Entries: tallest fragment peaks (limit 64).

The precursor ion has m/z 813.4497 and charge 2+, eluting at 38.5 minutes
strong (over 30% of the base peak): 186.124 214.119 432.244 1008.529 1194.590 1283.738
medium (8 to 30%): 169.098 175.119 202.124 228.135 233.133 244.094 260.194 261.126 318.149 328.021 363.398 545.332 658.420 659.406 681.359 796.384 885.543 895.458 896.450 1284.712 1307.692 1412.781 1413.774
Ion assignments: 260.19 = y2; 432.24 = y4; 545.33 = y5; 658.42 = y6; 885.54 = y8; 1283.74 = y12; 1412.78 = y13; 214.12 = b2; 186.12 = a2; 228.14 = int. NL; 1413.77 = y13 13C
Putative peptide: NVEGNNLNLLLGDLK (0.99)
Modifications: none; Share of listed intensity explained: 50%; Backbone bonds with an ion: 7 of 14; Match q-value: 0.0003; Neutral mass: 1624.885 Da; Order not shown by the fragments: N1-V2, G4-L7, N8-L9, G12-D13, L14-K15

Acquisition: Recorded for this sample: organism: Plasmodium falciparum; strain: NF54; extract: streptavidin pull-down of biotinylated proteins; method: nanoLC-MS/MS Orbitrap Exploris 480 DDA positive mode. Digestion was done with trypsin. Fragmented using HCD.